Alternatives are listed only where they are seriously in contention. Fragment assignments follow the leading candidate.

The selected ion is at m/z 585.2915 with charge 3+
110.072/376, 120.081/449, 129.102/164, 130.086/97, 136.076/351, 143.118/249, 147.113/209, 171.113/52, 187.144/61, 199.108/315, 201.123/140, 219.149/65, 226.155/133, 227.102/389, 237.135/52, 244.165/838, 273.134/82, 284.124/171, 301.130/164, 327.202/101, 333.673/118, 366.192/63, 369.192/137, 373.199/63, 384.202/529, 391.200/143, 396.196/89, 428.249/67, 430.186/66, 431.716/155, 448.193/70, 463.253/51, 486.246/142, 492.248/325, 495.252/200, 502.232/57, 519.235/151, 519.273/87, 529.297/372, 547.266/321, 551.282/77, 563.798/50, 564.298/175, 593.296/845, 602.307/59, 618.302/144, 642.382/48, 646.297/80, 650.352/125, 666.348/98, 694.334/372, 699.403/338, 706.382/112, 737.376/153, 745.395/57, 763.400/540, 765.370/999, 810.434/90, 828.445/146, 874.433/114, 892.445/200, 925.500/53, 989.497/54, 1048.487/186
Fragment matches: y1 = 147.113, y2 = 244.165, y3 = 391.200, y4 = 492.248, y5 = 593.296, y6 = 706.382, y7 = 763.400, y8 = 892.445, y9 = 989.497, y9^2+ = 495.252, b3 = 384.202, b4 = 547.266, b5 = 694.334, b6 = 765.370, b7^2+ = 431.716, b9 = 1048.487, y1-18 = 129.102, y1-17 = 130.086, y2-18 = 226.155, y3-64 = 327.202, y4-64 = 428.249, y5-64 = 529.297, y6-64 = 642.382, y7-64 = 699.403, y7-18 = 745.395, y7-18^2+ = 373.199, y8-64 = 828.445, y8-18 = 874.433, y9-64 = 925.500, y9-64^2+ = 463.253, y9-18^2+ = 486.246, b3-18 = 366.192, a2 = 219.149, a4 = 519.273, a6 = 737.376, int(GL-28) = 143.118, int(GL) = 171.113, int(PE-28) = 199.108, int(PE) = 227.102, int(VH) = 237.135, int(HY-28) = 273.134, int(PEG) = 284.124, int(HY) = 301.130, int(HYFA) = 519.235, immonium H = 110.072, immonium F = 120.081, immonium Y = 136.076
Candidate peptides:
1. FVHYFAPEGLTTM(+15.99)PK 99%
Modifications: oxidation on M13
Mass error: -1.1 ppm
Intensity explained: 87%
Bond coverage: 12 of 14
Source protein: Inter-alpha-trypsin inhibitor heavy chain H4 (ITIH4, Q14624)
Protein positions: 259-273
Species: Homo sapiens
Residues whose order the peaks leave open: F1-H3

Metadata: Organism(s): Homo sapiens. The sample: extract: depleted plasma, basic reversed-phase peptide fraction; fraction: 8. Tandem mass spectra were obtained by HCD.